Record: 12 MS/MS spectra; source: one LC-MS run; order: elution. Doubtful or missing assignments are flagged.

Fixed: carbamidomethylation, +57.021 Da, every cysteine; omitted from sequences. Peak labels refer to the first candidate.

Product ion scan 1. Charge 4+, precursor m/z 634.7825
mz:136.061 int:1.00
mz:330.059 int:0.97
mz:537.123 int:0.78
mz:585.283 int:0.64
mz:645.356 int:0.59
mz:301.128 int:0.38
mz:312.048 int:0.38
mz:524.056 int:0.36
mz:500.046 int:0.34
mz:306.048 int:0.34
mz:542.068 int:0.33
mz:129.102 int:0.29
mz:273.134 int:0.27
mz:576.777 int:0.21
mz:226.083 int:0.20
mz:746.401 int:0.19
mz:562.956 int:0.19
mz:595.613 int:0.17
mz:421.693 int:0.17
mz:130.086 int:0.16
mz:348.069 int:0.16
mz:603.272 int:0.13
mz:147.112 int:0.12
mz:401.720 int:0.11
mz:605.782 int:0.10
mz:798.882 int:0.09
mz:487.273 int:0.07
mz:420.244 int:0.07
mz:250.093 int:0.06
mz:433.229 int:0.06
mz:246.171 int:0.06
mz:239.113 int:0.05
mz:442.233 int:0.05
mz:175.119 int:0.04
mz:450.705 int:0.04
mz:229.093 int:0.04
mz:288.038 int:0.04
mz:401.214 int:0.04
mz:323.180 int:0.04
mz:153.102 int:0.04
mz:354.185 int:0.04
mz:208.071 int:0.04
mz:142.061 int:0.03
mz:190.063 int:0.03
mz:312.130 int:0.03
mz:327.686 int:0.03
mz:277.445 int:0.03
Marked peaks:
m/z 129.102: y1-H2O
m/z 130.086: y1-NH3
m/z 142.061: b2-H2O^2
m/z 147.112: y1
m/z 273.134: a2
m/z 301.128: b2
m/z 323.180: y6^2
m/z 420.244: y4
m/z 421.693: b8-H3PO4^2
m/z 433.229: y8-H2O^2
m/z 442.233: y8^2
m/z 645.356: y6
m/z 746.401: y7
m/z 798.882: y15^2
Leading candidate: HYTGDKAS[+79.9663]PDQNASTHTPQSSVK - favoured; HYT[+79.9663]GDKASPDQNASTHTPQSSVK - outside chance
The doubt is over which residue is modified.
Taxon: Homo sapiens
Precursor neutral mass: 2535.101 Da

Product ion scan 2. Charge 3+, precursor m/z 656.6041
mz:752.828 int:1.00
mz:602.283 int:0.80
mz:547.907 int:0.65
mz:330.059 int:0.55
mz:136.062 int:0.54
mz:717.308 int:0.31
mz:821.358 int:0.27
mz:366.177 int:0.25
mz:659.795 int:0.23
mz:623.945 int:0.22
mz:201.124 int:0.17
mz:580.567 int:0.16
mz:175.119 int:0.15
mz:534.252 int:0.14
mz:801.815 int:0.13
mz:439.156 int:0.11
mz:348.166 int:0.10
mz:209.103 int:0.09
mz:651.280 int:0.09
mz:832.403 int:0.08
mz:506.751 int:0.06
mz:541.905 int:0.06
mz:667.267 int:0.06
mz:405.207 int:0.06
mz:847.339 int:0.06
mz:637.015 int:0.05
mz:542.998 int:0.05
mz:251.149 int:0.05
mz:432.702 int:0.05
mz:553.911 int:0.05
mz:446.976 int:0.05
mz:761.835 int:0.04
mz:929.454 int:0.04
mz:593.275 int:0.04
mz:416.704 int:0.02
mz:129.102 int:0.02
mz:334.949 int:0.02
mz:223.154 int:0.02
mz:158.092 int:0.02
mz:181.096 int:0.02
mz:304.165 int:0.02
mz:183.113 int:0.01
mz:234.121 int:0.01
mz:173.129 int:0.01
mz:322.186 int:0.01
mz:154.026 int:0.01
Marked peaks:
m/z 158.092: y1-NH3
m/z 175.119: y1
m/z 201.124: a2
m/z 209.103: internal HA
m/z 223.154: internal LH-CO
m/z 251.149: internal LH
m/z 304.165: y2
m/z 322.186: internal LHA
m/z 348.166: b3-H2O
m/z 366.177: b3
m/z 405.207: y3
m/z 439.156: internal HADD
m/z 534.252: y4
m/z 580.567: y14^3
m/z 602.283: y10-H3PO4^2
m/z 623.945: parent-H3PO4^3
m/z 659.795: y11-H3PO4^2
m/z 667.267: b6
m/z 717.308: y12-H3PO4^2
m/z 752.828: y13-H3PO4^2
m/z 801.815: y13^2
m/z 821.358: y14-H3PO4^2
m/z 847.339: y7-H3PO4
Leading candidate: DLHADDSRIS[+79.9663]EDETER - favoured; DLHADDS[+79.9663]RISEDETER - outside chance
The doubt is over which residue is modified.
Taxon: Homo sapiens
Precursor neutral mass: 1966.790 Da

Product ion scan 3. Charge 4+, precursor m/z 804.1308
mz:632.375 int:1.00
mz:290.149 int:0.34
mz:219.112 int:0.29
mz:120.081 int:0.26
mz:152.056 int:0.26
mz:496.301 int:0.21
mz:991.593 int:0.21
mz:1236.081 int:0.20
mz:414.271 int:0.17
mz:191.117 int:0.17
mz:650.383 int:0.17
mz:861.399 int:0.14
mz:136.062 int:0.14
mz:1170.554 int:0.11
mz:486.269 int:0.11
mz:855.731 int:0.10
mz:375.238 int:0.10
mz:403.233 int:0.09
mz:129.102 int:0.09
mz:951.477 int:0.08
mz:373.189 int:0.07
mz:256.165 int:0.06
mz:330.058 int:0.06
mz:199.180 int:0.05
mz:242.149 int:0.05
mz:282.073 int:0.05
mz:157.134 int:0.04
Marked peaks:
m/z 120.081: imm F
m/z 129.102: y1-H2O
m/z 191.117: a2
m/z 219.112: b2
m/z 242.149: y4-H2O^2
m/z 256.165: internal AAL
m/z 290.149: b3
m/z 375.238: a4
m/z 403.233: b4
m/z 496.301: y9^2
m/z 951.477: y16^2
m/z 991.593: y9
Leading candidate: FAALIQDQS[+79.9663]EEEEEEEKHPPKPAKPEK - uncertain
Precursor neutral mass: 3212.494 Da

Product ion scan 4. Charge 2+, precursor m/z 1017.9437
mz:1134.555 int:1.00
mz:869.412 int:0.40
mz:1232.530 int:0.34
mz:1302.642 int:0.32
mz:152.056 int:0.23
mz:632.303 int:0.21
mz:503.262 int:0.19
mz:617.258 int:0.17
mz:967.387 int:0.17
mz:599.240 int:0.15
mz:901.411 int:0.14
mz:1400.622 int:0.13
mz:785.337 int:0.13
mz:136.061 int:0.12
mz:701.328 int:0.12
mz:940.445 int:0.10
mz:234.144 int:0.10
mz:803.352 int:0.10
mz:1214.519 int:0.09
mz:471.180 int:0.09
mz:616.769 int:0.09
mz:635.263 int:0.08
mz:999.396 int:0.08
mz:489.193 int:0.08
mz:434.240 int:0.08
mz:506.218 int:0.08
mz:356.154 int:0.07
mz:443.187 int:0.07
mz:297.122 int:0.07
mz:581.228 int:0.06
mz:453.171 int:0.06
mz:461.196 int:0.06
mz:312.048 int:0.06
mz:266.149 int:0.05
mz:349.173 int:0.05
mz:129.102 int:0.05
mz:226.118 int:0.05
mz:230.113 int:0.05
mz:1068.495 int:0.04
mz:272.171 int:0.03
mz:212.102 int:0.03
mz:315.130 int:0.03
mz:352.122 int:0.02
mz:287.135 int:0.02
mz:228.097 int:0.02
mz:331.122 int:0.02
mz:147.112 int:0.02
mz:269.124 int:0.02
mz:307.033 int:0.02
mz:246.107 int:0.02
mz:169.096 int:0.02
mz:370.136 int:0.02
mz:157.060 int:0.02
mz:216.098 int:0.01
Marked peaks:
m/z 129.102: y1-H2O
m/z 147.112: y1
m/z 157.060: b2-H2O
m/z 169.096: internal PA
m/z 212.102: internal TQ-H2O
m/z 226.118: internal QP
m/z 228.097: internal SGT-H2O
m/z 230.113: internal TQ
m/z 234.144: y2
m/z 246.107: internal SGT
m/z 266.149: internal PAP
m/z 269.124: internal GTQ-H2O
m/z 287.135: internal GTQ
m/z 331.122: b4-H2O
m/z 349.173: y3
m/z 434.240: internal PAPPA
m/z 489.193: b6-H2O
m/z 616.769: y11^2
m/z 617.258: b7-H2O
m/z 632.303: y5
m/z 635.263: b7
m/z 701.328: y6-H3PO4
m/z 785.337: b9-H2O
m/z 803.352: b9
m/z 869.412: y8-H3PO4
m/z 940.445: y9-H3PO4
m/z 967.387: y8
m/z 1068.495: b12
m/z 1134.555: y11-H3PO4
m/z 1214.519: y11-H2O
m/z 1232.530: y11
m/z 1302.642: y13-H3PO4
m/z 1400.622: y13
Leading candidate: SSSSGTQPAPPAPAS[+79.9663]PWDSK - probable
PTMs: phosphorylation on S15
Monoisotopic mass: 2033.8732 Da
Cleavages seen: 7 of 19
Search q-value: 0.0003
Taxon: Homo sapiens
Precursor neutral mass: 2033.873 Da
Cleavage: one end was not made by the enzyme

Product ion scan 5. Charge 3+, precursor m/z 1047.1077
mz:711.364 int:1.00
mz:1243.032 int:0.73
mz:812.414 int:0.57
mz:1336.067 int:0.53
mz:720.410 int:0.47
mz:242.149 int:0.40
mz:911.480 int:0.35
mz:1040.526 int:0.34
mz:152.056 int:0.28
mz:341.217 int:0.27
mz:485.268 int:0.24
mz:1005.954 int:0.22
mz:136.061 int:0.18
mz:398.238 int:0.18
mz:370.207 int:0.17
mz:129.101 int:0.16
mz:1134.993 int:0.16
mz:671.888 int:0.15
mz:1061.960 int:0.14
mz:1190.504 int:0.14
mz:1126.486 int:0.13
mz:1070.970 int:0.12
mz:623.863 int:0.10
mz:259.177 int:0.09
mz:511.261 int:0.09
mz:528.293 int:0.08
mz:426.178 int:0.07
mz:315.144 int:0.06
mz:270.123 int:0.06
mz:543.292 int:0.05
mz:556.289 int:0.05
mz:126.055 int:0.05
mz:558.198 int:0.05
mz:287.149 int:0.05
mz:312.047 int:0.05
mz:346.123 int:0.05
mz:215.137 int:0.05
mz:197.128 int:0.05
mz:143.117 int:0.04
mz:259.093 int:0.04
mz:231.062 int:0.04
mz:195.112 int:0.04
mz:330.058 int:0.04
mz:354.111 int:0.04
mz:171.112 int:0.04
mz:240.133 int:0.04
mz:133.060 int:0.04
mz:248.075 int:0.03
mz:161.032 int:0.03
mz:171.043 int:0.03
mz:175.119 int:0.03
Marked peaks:
m/z 129.101: y1-H2O
m/z 171.112: y3^2
m/z 195.112: internal PP
m/z 242.149: b3
m/z 259.093: internal EE
m/z 287.149: internal QW-CO
m/z 315.144: internal QW
m/z 341.217: y3
m/z 346.123: internal SEE
m/z 370.207: b4
m/z 398.238: y4
m/z 485.268: y5
m/z 528.293: a5
m/z 556.289: b5
m/z 711.364: y7
m/z 812.414: y8
m/z 911.480: y9
m/z 1040.526: y10
m/z 1070.970: y19-H3PO4^2
Leading candidate: AGIQWSEEET[+79.9663]EDEEEEKEVTPESGPPK - favoured; AGIQWS[+79.9663]EEETEDEEEEKEVTPESGPPK - outside chance
The doubt is over which residue is modified.
Taxon: Homo sapiens
Precursor neutral mass: 3138.301 Da

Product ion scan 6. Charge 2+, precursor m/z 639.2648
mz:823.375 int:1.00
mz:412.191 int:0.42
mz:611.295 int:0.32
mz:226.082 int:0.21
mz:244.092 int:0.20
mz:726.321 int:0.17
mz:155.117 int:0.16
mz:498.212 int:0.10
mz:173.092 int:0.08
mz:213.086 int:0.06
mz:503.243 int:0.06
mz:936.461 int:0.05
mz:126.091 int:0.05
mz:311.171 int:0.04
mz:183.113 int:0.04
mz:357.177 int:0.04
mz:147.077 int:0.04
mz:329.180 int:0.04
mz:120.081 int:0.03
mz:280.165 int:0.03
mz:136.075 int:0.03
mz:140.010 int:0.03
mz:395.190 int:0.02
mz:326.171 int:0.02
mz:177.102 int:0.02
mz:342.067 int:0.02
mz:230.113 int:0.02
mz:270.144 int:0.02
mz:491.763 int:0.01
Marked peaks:
m/z 136.075: imm Y
m/z 147.077: a2
m/z 213.086: internal PD
m/z 244.092: b3-H3PO4
m/z 326.171: internal LPD
m/z 342.067: b3
m/z 357.177: b4-H3PO4
m/z 412.191: y6^2
m/z 498.212: y3
m/z 503.243: y8-H3PO4^2
m/z 611.295: y4
m/z 726.321: y5
m/z 823.375: y6
m/z 936.461: y7
Leading candidate: SSS[+79.9663]LPDICYR - favoured; SS[+79.9663]SLPDICYR - outside chance; S[+79.9663]SSLPDICYR - outside chance
The doubt is over which residue is modified.
Taxon: Homo sapiens
Precursor neutral mass: 1276.515 Da

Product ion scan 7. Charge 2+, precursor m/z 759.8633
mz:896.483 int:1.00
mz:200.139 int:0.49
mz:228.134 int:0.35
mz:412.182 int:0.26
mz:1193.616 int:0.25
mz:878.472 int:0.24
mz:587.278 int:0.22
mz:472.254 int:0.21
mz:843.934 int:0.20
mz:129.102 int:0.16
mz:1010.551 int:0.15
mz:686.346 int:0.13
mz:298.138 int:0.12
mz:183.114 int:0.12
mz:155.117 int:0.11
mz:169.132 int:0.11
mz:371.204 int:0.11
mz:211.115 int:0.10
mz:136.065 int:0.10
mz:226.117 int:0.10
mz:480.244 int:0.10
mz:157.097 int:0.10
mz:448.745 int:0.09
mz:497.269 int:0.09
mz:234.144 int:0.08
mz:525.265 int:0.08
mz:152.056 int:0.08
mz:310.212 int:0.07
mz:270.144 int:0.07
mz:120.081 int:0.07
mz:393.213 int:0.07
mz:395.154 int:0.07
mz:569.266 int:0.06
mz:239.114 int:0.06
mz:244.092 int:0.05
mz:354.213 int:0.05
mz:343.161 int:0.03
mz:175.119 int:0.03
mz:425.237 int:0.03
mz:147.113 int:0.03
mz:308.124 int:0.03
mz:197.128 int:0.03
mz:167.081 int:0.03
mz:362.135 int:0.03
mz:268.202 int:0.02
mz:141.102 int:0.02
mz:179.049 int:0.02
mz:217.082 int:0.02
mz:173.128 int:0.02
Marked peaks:
m/z 129.102: y1-H2O
m/z 147.113: y1
m/z 200.139: a2
m/z 217.082: internal DT
m/z 228.134: b2
m/z 234.144: y2
m/z 239.114: internal TH
m/z 310.212: internal PLV
m/z 343.161: b3
m/z 371.204: y3
m/z 412.182: b4-H3PO4
m/z 425.237: internal PLVD
m/z 448.745: y8^2
m/z 472.254: y4
m/z 525.265: b5-H3PO4
m/z 569.266: y5-H2O
m/z 587.278: y5
m/z 686.346: y6
m/z 878.472: y8-H2O
m/z 896.483: y8
m/z 1193.616: y11-H3PO4
Leading candidate: NLDS[+79.9663]LPLVDTHSK - secure
PTMs: phosphorylation on S4
Monoisotopic mass: 1517.7127 Da
Cleavages seen: 9 of 12
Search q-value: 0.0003
Taxon: Homo sapiens
Precursor neutral mass: 1517.712 Da
Cleavage: one end was not made by the enzyme

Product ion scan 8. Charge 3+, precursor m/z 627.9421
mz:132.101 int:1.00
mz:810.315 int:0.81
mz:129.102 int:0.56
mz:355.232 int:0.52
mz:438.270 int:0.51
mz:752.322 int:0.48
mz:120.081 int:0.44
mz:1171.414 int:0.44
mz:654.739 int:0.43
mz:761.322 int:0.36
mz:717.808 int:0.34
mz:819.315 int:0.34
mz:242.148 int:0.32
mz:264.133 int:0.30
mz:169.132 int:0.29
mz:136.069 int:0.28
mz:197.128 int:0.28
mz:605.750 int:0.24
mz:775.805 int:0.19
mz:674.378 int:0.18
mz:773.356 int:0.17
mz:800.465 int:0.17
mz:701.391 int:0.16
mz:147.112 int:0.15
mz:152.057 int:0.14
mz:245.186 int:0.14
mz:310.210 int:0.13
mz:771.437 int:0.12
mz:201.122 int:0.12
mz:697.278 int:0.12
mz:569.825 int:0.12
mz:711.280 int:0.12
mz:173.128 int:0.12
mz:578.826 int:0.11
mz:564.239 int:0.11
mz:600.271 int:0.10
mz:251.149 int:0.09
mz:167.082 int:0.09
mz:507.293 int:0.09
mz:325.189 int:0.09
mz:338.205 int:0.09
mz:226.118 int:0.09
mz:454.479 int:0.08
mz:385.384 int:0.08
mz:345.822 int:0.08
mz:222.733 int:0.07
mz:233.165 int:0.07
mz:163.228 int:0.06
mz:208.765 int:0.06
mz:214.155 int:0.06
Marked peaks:
m/z 132.101: y1
m/z 245.186: y2
m/z 605.750: b11-H3PO4^2
m/z 654.739: b11^2
m/z 711.280: b12^2
m/z 775.805: b13^2
m/z 810.315: b14-H2O^2
m/z 819.315: b14^2
m/z 1171.414: b10
Leading candidate: KTSDANET[+79.9663]EDHLESLI - uncertain; KTS[+79.9663]DANETEDHLESLI - outside chance; KT[+79.9663]SDANETEDHLESLI - outside chance
The doubt is over which residue is modified.
Taxon: Homo sapiens
Precursor neutral mass: 1880.804 Da

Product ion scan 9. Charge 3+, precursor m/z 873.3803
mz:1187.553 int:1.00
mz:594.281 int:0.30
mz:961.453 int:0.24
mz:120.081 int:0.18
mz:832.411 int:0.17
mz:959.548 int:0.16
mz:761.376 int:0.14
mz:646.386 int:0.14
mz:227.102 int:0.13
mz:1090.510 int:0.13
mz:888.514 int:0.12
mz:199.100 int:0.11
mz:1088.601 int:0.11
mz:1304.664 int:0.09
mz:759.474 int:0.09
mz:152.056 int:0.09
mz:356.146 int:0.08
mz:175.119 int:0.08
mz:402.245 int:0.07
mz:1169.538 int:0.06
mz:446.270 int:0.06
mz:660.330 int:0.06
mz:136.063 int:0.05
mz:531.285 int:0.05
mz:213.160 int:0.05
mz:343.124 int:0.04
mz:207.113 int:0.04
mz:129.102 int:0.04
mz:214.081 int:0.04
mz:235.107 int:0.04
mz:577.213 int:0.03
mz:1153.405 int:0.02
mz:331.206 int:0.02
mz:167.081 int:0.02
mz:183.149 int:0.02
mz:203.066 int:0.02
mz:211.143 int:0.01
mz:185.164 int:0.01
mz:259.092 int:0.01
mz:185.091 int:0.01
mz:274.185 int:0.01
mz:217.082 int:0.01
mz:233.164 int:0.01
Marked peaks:
m/z 120.081: imm F
m/z 175.119: y1
m/z 183.149: internal LP-CO
m/z 203.066: b2
m/z 207.113: internal SF-CO
m/z 211.143: internal LP
m/z 227.102: internal PE
m/z 235.107: internal SF
m/z 259.092: internal EE
m/z 274.185: y2
m/z 331.206: y3
m/z 356.146: internal PEE
m/z 402.245: y4
m/z 531.285: y5
m/z 577.213: b10-H2O^2
m/z 594.281: y11^2
m/z 660.330: y6
m/z 761.376: y7
m/z 832.411: y8
m/z 961.453: y9
m/z 1090.510: y10
m/z 1153.405: b10-H2O
m/z 1169.538: y11-H2O
m/z 1187.553: y11
Leading candidate: DSSCKT[+79.9663]PEVSFLPEEATEEAGVR - uncertain; DSSCKTPEVS[+79.9663]FLPEEATEEAGVR - outside chance; DSS[+79.9663]CKTPEVSFLPEEATEEAGVR - outside chance
The doubt is over which residue is modified.
Taxon: Homo sapiens
Precursor neutral mass: 2617.119 Da

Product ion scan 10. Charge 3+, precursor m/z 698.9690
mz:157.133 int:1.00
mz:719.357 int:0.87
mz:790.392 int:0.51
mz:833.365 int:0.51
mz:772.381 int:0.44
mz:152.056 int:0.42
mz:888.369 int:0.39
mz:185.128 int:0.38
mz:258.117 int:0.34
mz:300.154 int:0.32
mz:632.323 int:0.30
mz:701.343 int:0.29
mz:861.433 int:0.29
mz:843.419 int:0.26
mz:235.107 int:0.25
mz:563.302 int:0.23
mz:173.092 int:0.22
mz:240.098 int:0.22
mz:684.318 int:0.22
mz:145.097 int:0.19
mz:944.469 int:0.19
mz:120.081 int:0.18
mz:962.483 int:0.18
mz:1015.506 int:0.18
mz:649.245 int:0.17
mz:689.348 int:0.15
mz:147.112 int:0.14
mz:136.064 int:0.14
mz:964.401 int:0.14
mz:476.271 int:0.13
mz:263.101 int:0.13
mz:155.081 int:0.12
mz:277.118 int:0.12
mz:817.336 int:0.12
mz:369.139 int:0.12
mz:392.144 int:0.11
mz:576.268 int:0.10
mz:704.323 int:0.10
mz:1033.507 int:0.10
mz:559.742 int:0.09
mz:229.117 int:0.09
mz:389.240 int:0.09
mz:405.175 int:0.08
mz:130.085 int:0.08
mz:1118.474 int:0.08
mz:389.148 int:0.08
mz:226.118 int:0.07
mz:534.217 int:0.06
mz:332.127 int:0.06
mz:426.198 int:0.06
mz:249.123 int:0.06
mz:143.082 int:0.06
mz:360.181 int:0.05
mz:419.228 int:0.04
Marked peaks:
m/z 120.081: imm F
m/z 130.085: y1-NH3
m/z 143.082: internal AA
m/z 145.097: internal AT-CO
m/z 147.112: y1
m/z 155.081: internal AT-H2O
m/z 157.133: a2
m/z 173.092: internal AT
m/z 185.128: b2
m/z 229.117: internal LD
m/z 235.107: internal DF-CO
m/z 249.123: internal FE-CO
m/z 263.101: internal DF
m/z 277.118: internal FE
m/z 300.154: b3
m/z 332.127: internal EMA
m/z 360.181: y7-H3PO4^2
m/z 389.148: internal QEM
m/z 389.240: y3
m/z 392.144: internal DFE
m/z 405.175: internal FEQ
m/z 476.271: y4
m/z 534.217: internal FEQE
m/z 563.302: y5
m/z 576.268: b5
m/z 632.323: y6-H3PO4
m/z 704.323: b6
m/z 719.357: y7-H3PO4
m/z 790.392: y8-H3PO4
m/z 817.336: y7
m/z 833.365: b7
m/z 861.433: y9-H3PO4
m/z 888.369: y8
m/z 962.483: y10-H3PO4
m/z 964.401: b8
m/z 1033.507: y11-H3PO4
m/z 1118.474: b10-H2O
Leading candidate: ALDFEQEMATAASS[+79.9663]SSLEK - probable
PTMs: phosphorylation on S14
Monoisotopic mass: 2093.8864 Da
Cleavages seen: 12 of 18
Precursor neutral mass: 2093.885 Da
Cleavage: one end was not made by the enzyme

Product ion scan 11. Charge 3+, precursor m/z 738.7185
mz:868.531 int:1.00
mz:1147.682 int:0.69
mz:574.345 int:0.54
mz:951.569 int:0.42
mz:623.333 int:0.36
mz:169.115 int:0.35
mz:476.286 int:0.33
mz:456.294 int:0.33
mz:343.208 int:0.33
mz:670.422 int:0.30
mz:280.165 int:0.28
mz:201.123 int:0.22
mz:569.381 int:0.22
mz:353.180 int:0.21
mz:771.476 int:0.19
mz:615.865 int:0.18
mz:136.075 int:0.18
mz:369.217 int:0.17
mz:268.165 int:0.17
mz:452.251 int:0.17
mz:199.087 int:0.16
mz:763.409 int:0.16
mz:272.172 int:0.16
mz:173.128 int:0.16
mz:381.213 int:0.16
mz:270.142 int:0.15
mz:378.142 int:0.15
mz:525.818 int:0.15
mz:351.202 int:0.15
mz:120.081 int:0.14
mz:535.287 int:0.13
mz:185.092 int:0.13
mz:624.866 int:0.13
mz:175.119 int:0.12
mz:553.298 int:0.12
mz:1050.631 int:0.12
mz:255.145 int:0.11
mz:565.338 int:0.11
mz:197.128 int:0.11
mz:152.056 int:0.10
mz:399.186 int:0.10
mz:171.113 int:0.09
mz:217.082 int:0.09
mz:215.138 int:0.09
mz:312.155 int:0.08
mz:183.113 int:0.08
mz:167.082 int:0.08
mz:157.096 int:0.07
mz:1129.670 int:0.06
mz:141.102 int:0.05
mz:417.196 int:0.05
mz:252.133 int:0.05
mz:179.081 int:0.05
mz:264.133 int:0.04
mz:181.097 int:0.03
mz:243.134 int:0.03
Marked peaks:
m/z 157.096: internal PS-CO
m/z 167.082: internal PS-H2O
m/z 171.113: internal AV
m/z 173.128: a2
m/z 175.119: y1
m/z 183.113: b2-H2O
m/z 185.092: internal PS
m/z 197.128: internal PV
m/z 201.123: b2
m/z 215.138: internal TL
m/z 217.082: internal SE
m/z 255.145: y2-NH3
m/z 268.165: internal PAV
m/z 270.142: b3-H2O
m/z 272.172: y2
m/z 343.208: y3
m/z 353.180: internal PSPA
m/z 378.142: internal PVT[+79.9663]
m/z 399.186: b4-H2O
m/z 417.196: b4
m/z 452.251: internal PSPAV
m/z 456.294: y4
m/z 476.286: y9-H3PO4^2
m/z 525.818: y10-H3PO4^2
m/z 553.298: internal PSPAVT
m/z 565.338: internal PAVTPV
m/z 569.381: y5
m/z 574.345: y11-H3PO4^2
m/z 623.333: y11^2
m/z 624.866: y12-H3PO4^2
m/z 670.422: y6
m/z 771.476: y7
m/z 868.531: y8
m/z 951.569: y9-H3PO4
m/z 1050.631: y10-H3PO4
m/z 1147.682: y11-H3PO4
Leading candidate: LSSEPSPAVTPVT[+79.9663]PTTLIAPR - secure
PTMs: phosphorylation on T13
Monoisotopic mass: 2213.1345 Da
Cleavages seen: 11 of 20
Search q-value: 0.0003
Taxon: Homo sapiens
Precursor neutral mass: 2213.134 Da
Cleavage: one end was not made by the enzyme

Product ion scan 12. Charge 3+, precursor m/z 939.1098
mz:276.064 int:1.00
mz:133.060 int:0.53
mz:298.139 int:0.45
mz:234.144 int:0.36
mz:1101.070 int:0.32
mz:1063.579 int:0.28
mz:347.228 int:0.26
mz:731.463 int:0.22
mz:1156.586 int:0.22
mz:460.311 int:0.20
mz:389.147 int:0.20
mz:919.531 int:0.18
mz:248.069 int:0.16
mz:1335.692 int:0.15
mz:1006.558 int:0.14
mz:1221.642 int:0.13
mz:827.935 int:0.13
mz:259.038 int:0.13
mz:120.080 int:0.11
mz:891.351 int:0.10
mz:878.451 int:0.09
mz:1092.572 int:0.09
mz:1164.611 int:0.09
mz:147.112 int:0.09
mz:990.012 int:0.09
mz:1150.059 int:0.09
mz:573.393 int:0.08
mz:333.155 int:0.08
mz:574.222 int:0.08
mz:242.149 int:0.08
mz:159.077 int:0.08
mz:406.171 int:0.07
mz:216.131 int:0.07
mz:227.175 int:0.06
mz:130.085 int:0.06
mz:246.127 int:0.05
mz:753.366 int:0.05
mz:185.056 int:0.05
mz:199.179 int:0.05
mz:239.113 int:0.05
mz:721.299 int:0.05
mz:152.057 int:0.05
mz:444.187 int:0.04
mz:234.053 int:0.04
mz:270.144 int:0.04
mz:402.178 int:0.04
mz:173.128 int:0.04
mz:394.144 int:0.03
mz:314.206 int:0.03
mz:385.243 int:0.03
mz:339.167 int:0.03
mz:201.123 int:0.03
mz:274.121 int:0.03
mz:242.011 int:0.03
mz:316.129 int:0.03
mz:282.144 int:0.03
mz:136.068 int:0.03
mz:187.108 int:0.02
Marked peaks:
m/z 120.080: imm F
m/z 130.085: y1-NH3
m/z 147.112: y1
m/z 159.077: internal GT
m/z 173.128: internal IS-CO
m/z 199.179: internal LL-CO
m/z 201.123: internal IS
m/z 216.131: y2-H2O
m/z 227.175: internal LL
m/z 234.144: y2
m/z 239.113: internal TH
m/z 242.149: internal LQ
m/z 246.127: internal CL-CO
m/z 248.069: a2
m/z 274.121: internal CL
m/z 276.064: b2
m/z 314.206: internal LIS
m/z 333.155: internal QGF
m/z 347.228: y3
m/z 385.243: internal GTLL
m/z 389.147: b3
m/z 402.178: internal CLQ
m/z 460.311: y4
m/z 573.393: y5
m/z 574.222: b5
m/z 721.299: b6
m/z 731.463: y7
m/z 827.935: y18-H3PO4^2
m/z 878.451: y19-H3PO4^2
m/z 919.531: y9
m/z 1006.558: y10
m/z 1063.579: y11
m/z 1101.070: y23-H3PO4^2
m/z 1150.059: y23^2
m/z 1221.642: y13
m/z 1335.692: y15
Leading candidate: DCLQGFQLTHS[+79.9663]LGGGTGSGMGTLLISK - probable; DCLQGFQLT[+79.9663]HSLGGGTGSGMGTLLISK - outside chance
The doubt is over which residue is modified.
PTMs: phosphorylation on S11
Monoisotopic mass: 2814.3082 Da
Cleavages seen: 16 of 26
Precursor neutral mass: 2814.308 Da
Cleavage: one end was not made by the enzyme

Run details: The biological source of the sample is Homo sapiens. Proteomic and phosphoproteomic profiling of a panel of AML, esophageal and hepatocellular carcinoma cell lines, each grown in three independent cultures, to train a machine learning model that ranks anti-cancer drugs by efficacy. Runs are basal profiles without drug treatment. Conditions of this sample: material: cancer cell line. Proteins were digested with trypsin. Acquisition instrument: Q Exactive Plus.